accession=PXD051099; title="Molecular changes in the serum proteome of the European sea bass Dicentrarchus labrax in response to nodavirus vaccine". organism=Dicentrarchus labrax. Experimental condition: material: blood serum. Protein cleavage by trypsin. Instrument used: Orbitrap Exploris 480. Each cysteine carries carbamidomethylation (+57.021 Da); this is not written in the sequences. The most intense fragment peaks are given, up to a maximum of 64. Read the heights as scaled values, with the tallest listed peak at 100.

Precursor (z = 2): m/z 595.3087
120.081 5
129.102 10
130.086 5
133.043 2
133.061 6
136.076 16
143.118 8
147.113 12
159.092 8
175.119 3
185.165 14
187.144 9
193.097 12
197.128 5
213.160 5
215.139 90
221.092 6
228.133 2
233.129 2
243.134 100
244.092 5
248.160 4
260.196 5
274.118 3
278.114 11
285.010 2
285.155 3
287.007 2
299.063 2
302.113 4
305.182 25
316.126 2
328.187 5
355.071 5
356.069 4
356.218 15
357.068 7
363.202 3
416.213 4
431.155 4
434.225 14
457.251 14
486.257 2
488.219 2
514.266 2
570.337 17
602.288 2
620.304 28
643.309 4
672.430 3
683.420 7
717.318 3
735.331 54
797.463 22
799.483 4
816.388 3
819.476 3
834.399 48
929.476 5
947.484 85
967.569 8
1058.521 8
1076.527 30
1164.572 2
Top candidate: IELVDWEGTK
Reliability: secure, 99%
Modifications: none
Chemical formula: C54H84N12O18
Mass error: +0.2 ppm
Intensity explained: 73%
Backbone bonds with an ion: 9 of 9
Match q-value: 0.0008
Fragment annotation: y1 at 147.113; y2 at 248.160; y3 at 305.182; y4 at 434.225; y5 at 620.304; y6 at 735.331; y7 at 834.399; y8 at 947.484; y9 at 1076.527; b2 at 243.134; b3 at 356.218; y1-H2O at 129.102; y1-NH3 at 130.086; y4-H2O at 416.213; y5-H2O at 602.288; y6-H2O at 717.318; y7-H2O at 816.388; y8-H2O at 929.476; y9-H2O at 1058.521; a2 at 215.139; int. LV-CO at 185.165; int. LV at 213.160; int. DW-CO at 274.118; int. DW at 302.113; int. LVD at 328.187; int. DWE at 431.155; int. LVDW at 514.266; immonium W at 159.092